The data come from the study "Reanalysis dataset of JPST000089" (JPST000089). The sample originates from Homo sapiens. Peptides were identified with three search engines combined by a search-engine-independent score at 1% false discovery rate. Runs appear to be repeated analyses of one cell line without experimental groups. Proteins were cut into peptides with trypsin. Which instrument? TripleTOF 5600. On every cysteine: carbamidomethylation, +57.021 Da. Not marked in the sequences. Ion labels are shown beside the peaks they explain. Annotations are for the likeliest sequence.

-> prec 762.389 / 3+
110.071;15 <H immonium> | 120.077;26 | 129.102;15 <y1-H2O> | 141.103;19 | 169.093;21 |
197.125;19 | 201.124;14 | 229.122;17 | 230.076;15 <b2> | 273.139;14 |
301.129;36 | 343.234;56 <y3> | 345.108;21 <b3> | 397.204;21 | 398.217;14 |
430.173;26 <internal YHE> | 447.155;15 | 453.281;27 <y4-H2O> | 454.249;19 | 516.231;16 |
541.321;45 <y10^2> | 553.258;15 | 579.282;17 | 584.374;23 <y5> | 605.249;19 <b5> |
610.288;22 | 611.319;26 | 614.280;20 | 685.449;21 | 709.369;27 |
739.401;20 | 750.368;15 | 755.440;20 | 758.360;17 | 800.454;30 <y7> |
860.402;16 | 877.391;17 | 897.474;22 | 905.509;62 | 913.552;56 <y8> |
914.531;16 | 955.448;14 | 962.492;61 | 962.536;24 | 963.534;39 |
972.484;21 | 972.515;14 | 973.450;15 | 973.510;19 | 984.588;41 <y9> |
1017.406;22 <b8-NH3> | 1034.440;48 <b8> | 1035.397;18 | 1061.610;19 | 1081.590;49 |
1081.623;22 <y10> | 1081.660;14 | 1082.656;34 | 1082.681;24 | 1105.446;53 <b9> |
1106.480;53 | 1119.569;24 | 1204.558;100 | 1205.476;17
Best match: DNDFIYHEAVPALDTLQPVK (prob. 99%)
Modified residues: none
Elemental formula: C104H157N25O33
Monoisotopic mass: 2284.1376 Da
Protein's organism: Homo sapiens
Neutral mass: 2284.145 Da
Order taken from the database: D1-N2, F4-I5, Y6-E8, D14-T15, L16-Q17, P18-K20